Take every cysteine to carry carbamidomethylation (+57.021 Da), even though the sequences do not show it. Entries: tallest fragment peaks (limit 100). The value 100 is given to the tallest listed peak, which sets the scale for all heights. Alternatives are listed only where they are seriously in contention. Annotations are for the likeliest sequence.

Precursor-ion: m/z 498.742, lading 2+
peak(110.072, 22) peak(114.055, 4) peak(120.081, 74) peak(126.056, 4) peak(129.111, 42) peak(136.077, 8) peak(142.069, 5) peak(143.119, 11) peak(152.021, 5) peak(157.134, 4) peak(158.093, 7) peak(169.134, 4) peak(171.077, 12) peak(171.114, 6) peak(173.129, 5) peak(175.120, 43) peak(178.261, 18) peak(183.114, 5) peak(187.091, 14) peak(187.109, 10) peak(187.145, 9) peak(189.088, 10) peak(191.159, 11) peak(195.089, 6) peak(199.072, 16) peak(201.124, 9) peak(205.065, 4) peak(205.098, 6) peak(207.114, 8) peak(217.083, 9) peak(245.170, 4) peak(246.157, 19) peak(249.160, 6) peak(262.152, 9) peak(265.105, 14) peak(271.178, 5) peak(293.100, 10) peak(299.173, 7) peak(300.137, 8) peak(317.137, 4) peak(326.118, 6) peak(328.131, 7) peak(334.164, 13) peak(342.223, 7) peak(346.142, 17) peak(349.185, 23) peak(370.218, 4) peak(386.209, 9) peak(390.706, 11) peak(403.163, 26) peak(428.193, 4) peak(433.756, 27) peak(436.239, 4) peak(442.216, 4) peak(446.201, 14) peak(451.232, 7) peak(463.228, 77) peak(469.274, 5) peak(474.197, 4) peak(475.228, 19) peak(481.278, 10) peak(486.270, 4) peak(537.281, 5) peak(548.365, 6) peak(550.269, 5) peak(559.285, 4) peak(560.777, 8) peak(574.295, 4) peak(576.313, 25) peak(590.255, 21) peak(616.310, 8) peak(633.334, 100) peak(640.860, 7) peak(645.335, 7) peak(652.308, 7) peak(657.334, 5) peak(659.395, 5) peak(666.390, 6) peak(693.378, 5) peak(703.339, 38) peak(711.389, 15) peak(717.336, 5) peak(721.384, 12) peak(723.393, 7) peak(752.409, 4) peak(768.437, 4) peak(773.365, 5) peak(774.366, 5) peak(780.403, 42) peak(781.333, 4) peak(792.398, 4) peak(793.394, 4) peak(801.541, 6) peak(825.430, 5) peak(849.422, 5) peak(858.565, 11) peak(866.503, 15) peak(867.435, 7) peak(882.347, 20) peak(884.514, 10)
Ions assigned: 175.12 is y1 +R, 262.15 is y2 +S, 349.19 is y3 +S, 463.23 is y4 +N, 576.31 is y5 +L, 633.33 is y6 +G, 780.40 is y7 +F, 390.71 is y7²⁺, 867.44 is y8 +S, 217.08 is b2 +ES, 158.09 is y1-NH3, 446.20 is y4-NH3, 559.29 is y5-NH3, 616.31 is y6-NH3, 849.42 is y8-H2O, 199.07 is b2-H2O, 346.14 is b3-H2O, 403.16 is b4-H2O, 189.09 is a2, 143.12 is internal GL-CO, 171.11 is internal GL, 205.10 is internal FG, 120.08 is immonium F
Best match: ESFGLNSSR - high
Mods: none
Formula: C41H65N13O16
Theoretical neutral mass: 995.4672 Da
Explained intensity: 45%
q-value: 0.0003
Protein match: Uncharacterized protein (RHE_CH00233, Q2KDM9)
Observed mass: 995.469 Da

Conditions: Sample: Rhizobium etli CFN 42. Conditions of this sample: strain: CFN42; material: bacteroids from root nodules; setting: symbiosis with Phaseolus vulgaris; time: 18 days post-inoculation. Protease for the digest: trypsin. The peptide ions were fragmented by HCD; the mass spectrometer was LTQ.